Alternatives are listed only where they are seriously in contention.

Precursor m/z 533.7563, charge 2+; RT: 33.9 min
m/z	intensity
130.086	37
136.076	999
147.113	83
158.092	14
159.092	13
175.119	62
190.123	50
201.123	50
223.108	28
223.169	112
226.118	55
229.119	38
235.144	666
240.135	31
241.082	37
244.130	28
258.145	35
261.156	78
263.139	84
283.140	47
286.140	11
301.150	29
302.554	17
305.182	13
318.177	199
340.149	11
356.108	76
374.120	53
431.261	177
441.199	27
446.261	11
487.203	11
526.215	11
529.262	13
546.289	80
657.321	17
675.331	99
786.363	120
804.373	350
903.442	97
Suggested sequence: YVEEDLGNK (99%)
Formula: C46H71N11O18
Calculated mass: 1065.4979 Da
Mass error: +0.2 ppm
Cleavages seen: 8 of 8
Protein's organism: Cajanus cajan
Measured neutral mass: 1065.498 Da
Annotated peaks:
130.086	37	y1-17
136.076	999	imm. Y
147.113	83	y1
158.092	14	unknown
159.092	13	unknown
175.119	62	unknown
190.123	50	unknown
201.123	50	internal-VE-28
223.108	28	unknown
223.169	112	unknown
226.118	55	unknown
229.119	38	internal-VE
235.144	666	a2
240.135	31	unknown
241.082	37	unknown
244.130	28	y2-17
258.145	35	unknown
261.156	78	y2
263.139	84	b2
283.140	47	unknown
286.140	11	internal-DLG
301.150	29	y3-17
302.554	17	unknown
305.182	13	unknown
318.177	199	y3
340.149	11	unknown
356.108	76	internal-EED-18
374.120	53	internal-EED
431.261	177	y4
441.199	27	unknown
446.261	11	unknown
487.203	11	internal-EEDL
526.215	11	unknown
529.262	13	y5-17
546.289	80	y5
657.321	17	y6-18
675.331	99	y6
786.363	120	y7-18
804.373	350	y7
903.442	97	y8

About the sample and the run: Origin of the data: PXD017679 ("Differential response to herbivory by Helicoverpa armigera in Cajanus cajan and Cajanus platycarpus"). The sample was obtained from Cajanus cajan. Leaf proteomes of pod borer susceptible Cajanus cajan and resistant wild relative Cajanus platycarpus are compared after Helicoverpa armigera herbivory. The design likely includes control and herbivore-fed leaves at time points such as 96 h. Conditions of this sample: material: leaf. Protease: trypsin. MS used: Q Exactive HF.